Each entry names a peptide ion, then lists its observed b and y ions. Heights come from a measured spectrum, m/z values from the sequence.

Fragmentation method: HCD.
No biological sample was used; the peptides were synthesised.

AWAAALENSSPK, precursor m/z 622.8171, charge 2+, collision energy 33
147.113 2 y1
244.166 20 y2
258.124 100 b2
329.161 46 b3
331.198 11 y3
387.703 1 y7++
400.198 13 b4
418.230 6 y4
423.222 1 y8++
458.740 1 y9++
471.235 6 b5
494.259 1 y10++
532.273 12 y5
584.319 1 b6
587.299 1 y11++
661.315 20 y6
713.362 1 b7
774.399 25 y7
845.436 35 y8
914.437 1 b9
916.473 40 y9
987.511 67 y10
1173.590 1 y11

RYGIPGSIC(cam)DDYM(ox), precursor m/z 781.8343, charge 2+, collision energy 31
166.053 46 y1
320.172 2 b2
329.117 25 y2
366.195 1 b7++
377.193 7 b3
444.144 3 y3
490.277 100 b4
559.170 2 y4
587.330 2 b5
644.352 4 b6
699.311 2 b12++
719.201 8 y5
731.383 10 b7
832.285 1 y6
844.468 18 b8
919.317 1 y7
1004.498 7 b9
1073.391 28 y9
1119.525 9 b10
1234.552 38 b11
1397.615 12 b12

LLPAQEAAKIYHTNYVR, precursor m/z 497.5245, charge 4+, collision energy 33
175.119 30 y1
227.175 55 b2
274.187 8 y2
318.159 2 y7+++
326.674 3 y5++
395.204 30 y6++
422.231 2 y10+++
437.251 23 y3
445.910 5 y11+++
445.919 5 b12+++
476.735 24 y7++
531.611 8 y13+++
533.277 23 y8++
551.294 38 y4
555.290 38 y14+++
587.641 100 y15+++
597.325 28 y9++
625.336 3 y16+++
632.844 27 y10++
652.341 77 y5
668.362 47 y11++
668.375 47 b12++
732.883 57 y12++
789.400 71 y6
796.913 47 y13++
832.431 71 y14++
952.464 73 y7
1065.548 29 y8
1193.643 9 y9
1264.680 4 y10
1335.717 4 y11
1335.742 4 b12

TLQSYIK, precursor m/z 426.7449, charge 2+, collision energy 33
147.113 42 y1
215.139 32 b2
260.197 32 y2
423.260 17 y3
510.292 42 y4
638.351 100 y5
751.435 8 y6

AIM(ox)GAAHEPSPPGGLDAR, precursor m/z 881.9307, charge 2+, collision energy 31
175.119 5 y1
185.128 3 b2
246.156 33 y2
332.164 2 b3
361.183 3 y3
389.185 3 b4
460.222 4 b5
531.260 6 b6
616.805 8 y12++
652.323 4 y13++
668.318 12 b7
685.363 3 y7
716.352 5 y15++
782.416 20 y8
789.870 7 y16++
797.361 21 b8
869.448 5 y9
966.500 100 y10
981.446 4 b10
1095.543 22 y11
1232.602 23 y12
1303.639 11 y13
1431.698 6 y15
1517.705 4 b16

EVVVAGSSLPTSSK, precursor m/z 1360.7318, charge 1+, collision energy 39
147.113 10 y1
229.118 80 b2
234.145 16 y2
321.177 41 y3
328.187 87 b3
422.225 24 y4
427.255 24 b4
498.292 10 b5
519.277 100 y5
555.314 6 b6
632.361 9 y6
642.346 2 b7
719.393 4 y7
806.425 2 y8
863.447 3 y9
934.484 2 y10

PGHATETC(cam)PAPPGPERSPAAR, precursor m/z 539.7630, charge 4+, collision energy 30
155.081 2 b2
175.119 2 y1
292.140 1 b3
297.138 1 b6++
329.193 1 y6++
346.521 1 y10+++
347.661 3 b7++
363.178 2 b4
378.872 24 y11+++
427.677 14 b8++
434.902 11 y13+++
464.225 1 b5
470.752 1 y9++
476.203 4 b9++
488.246 2 y14+++
511.722 6 b10++
519.278 15 y10++
567.804 100 y11++
593.268 5 b6
603.323 9 y12++
651.849 82 y13++
667.990 2 y19+++
694.315 8 b7
731.865 3 y14++
854.346 13 b8
1022.436 2 b10

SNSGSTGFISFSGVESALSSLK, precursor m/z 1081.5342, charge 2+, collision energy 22
147.113 10 y1
260.197 7 y2
347.229 16 y3
434.261 18 y4
618.382 9 y6
705.414 14 y7
738.305 16 b8
834.457 16 y8
851.389 42 b9
937.481 14 y19++
938.421 18 b10
980.997 15 y20++
990.547 27 y10
1077.579 60 y11
1085.490 10 b11
1172.522 11 b12
1224.647 38 y12
1311.679 100 y13
1424.763 47 y14
1571.832 16 y15
1628.853 27 y16
1729.901 10 y17

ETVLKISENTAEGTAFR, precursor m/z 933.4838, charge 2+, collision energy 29
175.119 11 y1
231.098 10 b2
322.187 6 y2
330.166 33 b3
443.250 13 b4
551.294 19 y5
680.336 6 y6
684.429 25 b6
712.362 23 y13++
751.373 8 y7
768.904 31 y14++
818.439 7 y15++
852.421 8 y8
868.963 4 y16++
900.504 4 b8
966.464 20 y9
1095.506 18 y10
1182.539 100 y11
1295.623 71 y12
1423.718 23 y13
1536.802 10 y14

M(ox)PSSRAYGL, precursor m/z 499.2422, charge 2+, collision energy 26
132.102 28 y1
189.123 51 y2
245.095 37 b2
323.652 3 b6++
332.127 6 b3
352.187 9 y3
377.198 2 y7++
405.184 25 b7++
419.159 1 b4
423.224 2 y4
425.725 49 y8++
433.695 19 b8++
575.261 3 b5
579.325 6 y5
646.298 10 b6
666.357 35 y6
753.389 95 y7
809.361 17 b7
850.442 100 y8
866.383 13 b8

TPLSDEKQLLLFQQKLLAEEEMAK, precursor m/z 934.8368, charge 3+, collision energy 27
147.113 37 y1
199.108 44 b2
218.150 36 y2
312.192 36 b3
349.190 35 y3
399.224 25 b4
478.233 28 y4
514.251 32 b5
517.265 6 y9++
563.311 15 b10++
581.313 24 y10++
607.276 23 y5
619.853 20 b11++
643.293 33 b6
645.342 14 y11++
693.387 8 b12++
709.371 8 y12++
736.318 29 y6
757.417 12 b13++
771.388 19 b7
782.906 47 y13++
807.355 81 y7
821.446 18 b14++
839.448 21 y14++
885.493 24 b15++
895.990 16 y15++
899.447 22 b8
942.035 48 b16++
952.532 16 y16++
998.578 32 b17++
1012.531 32 b9
1016.561 21 y17++
1033.523 100 y9
1034.096 12 b18++
1080.609 20 y18++
1098.617 11 b19++
1125.615 41 b10
1145.130 21 y19++
1161.618 51 y10
1163.139 15 b20++
1202.643 33 y20++
1227.660 24 b21++
1238.699 46 b11
1246.159 56 y21++
1289.677 23 y11
1302.701 23 y22++
1328.699 9 b23++
1385.767 23 b12
1417.736 12 y12
1513.826 9 b13
1564.804 13 y13
1641.885 9 b14